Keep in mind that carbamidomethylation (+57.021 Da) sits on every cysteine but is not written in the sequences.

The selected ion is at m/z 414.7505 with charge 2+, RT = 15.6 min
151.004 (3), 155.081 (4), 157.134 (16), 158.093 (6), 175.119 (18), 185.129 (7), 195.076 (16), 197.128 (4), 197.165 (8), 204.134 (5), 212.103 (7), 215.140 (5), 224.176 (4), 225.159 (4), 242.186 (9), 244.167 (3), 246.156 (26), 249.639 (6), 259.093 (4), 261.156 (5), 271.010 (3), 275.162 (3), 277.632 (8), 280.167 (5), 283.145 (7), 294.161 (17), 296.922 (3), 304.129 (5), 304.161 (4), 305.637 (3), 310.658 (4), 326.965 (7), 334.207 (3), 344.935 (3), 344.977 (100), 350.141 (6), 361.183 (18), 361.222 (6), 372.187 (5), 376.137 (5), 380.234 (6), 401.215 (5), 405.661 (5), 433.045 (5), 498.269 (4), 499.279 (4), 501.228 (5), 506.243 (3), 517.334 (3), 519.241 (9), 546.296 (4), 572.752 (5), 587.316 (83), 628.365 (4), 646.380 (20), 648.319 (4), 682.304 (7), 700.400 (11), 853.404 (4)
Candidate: KLPESVR, 80%
Measured neutral mass: 827.486 Da
Ions assigned:
- y5, 587.316
- y1, 175.119
- y5 2+, 294.161
- y6, 700.400
- b2, 242.186
- y1-NH3, 158.093
- y3, 361.222
- b2-H2O, 224.176
- b2-NH3, 225.159

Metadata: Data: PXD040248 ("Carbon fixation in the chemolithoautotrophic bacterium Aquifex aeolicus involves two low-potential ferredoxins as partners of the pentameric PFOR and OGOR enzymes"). The origin of the sample is Aquifex aeolicus. Sample conditions: strain: VF5; material: cells; medium: SME mineral medium with H2/CO2 and thiosulfate; time: late exponential phase; extract: soluble fraction. The digestion used trypsin. Precursors were fragmented using HCD; instrument: Q Exactive.